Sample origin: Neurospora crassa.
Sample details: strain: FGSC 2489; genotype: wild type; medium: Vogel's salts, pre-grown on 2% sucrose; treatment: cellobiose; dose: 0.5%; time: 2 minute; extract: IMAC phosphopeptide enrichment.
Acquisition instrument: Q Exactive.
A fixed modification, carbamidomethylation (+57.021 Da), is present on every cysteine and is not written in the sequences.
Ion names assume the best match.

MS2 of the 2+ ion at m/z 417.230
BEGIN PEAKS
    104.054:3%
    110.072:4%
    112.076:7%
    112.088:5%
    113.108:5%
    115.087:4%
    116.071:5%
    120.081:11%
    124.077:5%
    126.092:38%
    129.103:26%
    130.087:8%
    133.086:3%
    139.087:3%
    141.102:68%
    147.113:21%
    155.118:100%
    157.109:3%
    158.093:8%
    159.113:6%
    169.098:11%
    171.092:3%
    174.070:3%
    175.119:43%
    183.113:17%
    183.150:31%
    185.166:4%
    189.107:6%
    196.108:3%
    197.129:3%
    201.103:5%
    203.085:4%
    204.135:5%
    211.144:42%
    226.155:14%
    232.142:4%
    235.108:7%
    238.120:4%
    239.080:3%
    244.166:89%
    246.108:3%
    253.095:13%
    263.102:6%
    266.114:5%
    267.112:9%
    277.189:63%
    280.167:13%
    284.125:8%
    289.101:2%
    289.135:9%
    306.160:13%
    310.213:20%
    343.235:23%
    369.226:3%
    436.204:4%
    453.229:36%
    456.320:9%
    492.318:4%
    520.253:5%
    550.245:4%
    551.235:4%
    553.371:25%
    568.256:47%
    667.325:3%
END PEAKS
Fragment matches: y1-18 129.103, y1-17 130.087, y1 147.113, b2-98 183.113, y2-18 226.155, y2 244.166, a2 253.095, y5^2 277.189, b3-98 280.167, internal-PIV 310.213, y3 343.235, y4 456.320, b5-98 492.318, y5 553.371
Interpretation: S[+79.9663]LPIVPK [very high, 99%]
PTMs: phosphorylation on S1
Formula: C36H65N8O12P
Theoretical neutral mass: 832.4460 Da
Share of listed intensity explained: 36%
Bond coverage: 5 of 6
Observed mass: 832.445 Da
Order not shown by the fragments: S1-L2